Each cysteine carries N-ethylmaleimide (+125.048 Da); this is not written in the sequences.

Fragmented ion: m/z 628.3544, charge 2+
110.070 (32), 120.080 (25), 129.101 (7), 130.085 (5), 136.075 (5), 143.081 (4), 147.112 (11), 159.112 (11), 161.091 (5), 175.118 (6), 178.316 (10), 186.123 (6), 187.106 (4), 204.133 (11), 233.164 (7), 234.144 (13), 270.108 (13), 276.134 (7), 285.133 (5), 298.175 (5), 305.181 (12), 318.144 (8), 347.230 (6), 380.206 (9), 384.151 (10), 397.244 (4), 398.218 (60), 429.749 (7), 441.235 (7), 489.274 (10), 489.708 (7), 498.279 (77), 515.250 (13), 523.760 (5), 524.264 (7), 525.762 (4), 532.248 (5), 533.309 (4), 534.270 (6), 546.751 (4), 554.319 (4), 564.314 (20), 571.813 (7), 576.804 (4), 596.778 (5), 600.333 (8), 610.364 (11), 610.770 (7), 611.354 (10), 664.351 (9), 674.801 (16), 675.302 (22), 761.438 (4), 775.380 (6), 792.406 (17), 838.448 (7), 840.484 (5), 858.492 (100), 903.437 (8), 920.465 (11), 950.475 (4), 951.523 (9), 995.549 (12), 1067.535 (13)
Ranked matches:
1. LFHPETLITGK | high
Mods: none | Chemical formula: C59H94N14O16 | Calculated monoisotopic mass: 1254.6972 Da | Precursor error: -2.4 ppm | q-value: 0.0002 | Termini: one end was not made by the enzyme | Order not fixed by the main ion series: E5-L7
Marked peaks: y8 (858.492); y9++ (498.279); b3 (398.218); imm. H (110.070); imm. F (120.080); y9 (995.549); y3 (305.181); y2 (204.133); y1 (147.112); y9-H2O++ (489.274); b8 (951.523); b3-H2O (380.206); y8++ (429.749); y1-H2O (129.101); y10++ (571.813); a2 (233.164); int. PETL (441.235); b7 (838.448); y2-H2O (186.123); y1-NH3 (130.085); int. FH (285.133); y8-H2O (840.484); y7 (761.438); y2-NH3 (187.106); int. PETLI (554.319)

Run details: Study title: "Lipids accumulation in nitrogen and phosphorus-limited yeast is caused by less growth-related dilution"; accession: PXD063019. The study covers Yarrowia lipolytica and Rhodotorula toruloides. Sample conditions: strain: IFO0880; material: cells; method: label-free data-dependent acquisition, Orbitrap Fusion Lumos. Proteolysis was carried out with trypsin. Tandem mass spectra were obtained by HCD.